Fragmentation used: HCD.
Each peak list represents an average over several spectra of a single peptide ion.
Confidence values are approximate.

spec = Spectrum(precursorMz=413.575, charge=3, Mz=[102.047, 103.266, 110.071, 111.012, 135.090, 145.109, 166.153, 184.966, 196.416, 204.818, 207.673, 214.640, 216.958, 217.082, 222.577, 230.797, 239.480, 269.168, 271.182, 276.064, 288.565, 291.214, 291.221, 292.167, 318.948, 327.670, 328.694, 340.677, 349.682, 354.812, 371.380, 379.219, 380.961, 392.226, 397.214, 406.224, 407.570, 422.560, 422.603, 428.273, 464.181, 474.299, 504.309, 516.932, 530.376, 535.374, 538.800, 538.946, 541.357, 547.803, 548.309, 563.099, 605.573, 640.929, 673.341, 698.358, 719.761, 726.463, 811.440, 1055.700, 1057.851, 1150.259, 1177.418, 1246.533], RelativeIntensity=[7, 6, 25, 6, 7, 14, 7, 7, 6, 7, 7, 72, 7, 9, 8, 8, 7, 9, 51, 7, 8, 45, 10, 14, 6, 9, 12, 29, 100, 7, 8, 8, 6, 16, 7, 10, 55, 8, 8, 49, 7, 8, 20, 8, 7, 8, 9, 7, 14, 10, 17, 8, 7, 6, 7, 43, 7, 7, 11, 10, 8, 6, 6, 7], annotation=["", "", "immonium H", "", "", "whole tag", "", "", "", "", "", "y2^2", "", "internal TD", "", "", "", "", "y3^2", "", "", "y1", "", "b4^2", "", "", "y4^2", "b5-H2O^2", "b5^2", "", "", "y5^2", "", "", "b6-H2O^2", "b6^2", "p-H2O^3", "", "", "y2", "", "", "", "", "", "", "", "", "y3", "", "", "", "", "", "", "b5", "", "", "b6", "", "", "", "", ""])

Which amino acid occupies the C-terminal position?
Lysine (K)

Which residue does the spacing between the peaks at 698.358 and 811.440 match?
The match is leucine or isoleucine (L/I): gap 113.082, residue mass 113.084.

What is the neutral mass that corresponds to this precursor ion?
1237.703 Da, found by subtracting 1.00728 from the m/z and multiplying the difference by 3.

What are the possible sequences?
(+144.10)-LSHTDIHK(+144.10) (prob. 95%)

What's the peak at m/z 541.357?
m/z 541.357 = y3; the last 3 residues (IHK), charge 1+.